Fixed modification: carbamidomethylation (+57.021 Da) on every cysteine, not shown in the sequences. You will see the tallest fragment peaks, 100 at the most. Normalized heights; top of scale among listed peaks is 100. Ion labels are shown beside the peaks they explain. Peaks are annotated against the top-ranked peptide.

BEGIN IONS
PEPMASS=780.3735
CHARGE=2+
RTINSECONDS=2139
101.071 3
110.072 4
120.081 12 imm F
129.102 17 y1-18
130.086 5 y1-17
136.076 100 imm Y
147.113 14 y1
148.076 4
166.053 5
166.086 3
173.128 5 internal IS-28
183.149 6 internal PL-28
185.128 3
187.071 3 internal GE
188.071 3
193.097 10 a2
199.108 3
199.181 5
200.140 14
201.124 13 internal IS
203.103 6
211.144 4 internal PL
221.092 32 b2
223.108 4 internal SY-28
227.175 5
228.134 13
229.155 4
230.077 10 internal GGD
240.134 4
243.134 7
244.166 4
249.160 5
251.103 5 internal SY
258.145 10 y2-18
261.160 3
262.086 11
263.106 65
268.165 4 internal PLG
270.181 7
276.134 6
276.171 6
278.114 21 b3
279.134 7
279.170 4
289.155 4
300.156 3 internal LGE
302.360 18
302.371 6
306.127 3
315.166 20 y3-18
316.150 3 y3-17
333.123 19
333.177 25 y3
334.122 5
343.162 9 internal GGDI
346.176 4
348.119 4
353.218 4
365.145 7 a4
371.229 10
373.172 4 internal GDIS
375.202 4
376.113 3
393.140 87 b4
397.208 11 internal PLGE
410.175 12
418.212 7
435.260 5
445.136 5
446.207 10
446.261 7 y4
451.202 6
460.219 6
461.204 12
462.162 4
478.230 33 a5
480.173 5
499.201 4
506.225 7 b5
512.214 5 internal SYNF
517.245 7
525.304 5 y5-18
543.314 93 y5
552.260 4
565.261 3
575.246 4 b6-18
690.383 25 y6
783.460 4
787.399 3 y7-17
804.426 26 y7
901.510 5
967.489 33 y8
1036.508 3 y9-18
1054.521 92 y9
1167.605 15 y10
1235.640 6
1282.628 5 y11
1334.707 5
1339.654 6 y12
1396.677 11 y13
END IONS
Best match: YGGDISYNFPLGEK (0.99)
Modified residues: none
Calculated monoisotopic mass: 1558.7304 Da
Explained intensity: 67%
Bond coverage: 12 of 13
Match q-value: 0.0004
Neutral mass: 1558.732 Da
Order taken from the database: G12-E13

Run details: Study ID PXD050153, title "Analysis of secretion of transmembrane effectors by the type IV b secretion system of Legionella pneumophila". This sample is of Legionella pneumophila origin. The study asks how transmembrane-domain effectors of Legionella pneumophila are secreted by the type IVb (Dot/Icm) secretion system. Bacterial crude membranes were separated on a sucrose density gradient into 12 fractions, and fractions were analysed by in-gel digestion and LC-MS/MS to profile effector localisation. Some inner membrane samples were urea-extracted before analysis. The peptides result from digestion with trypsin. The peptide ions were fragmented by HCD; the mass spectrometer was Q Exactive.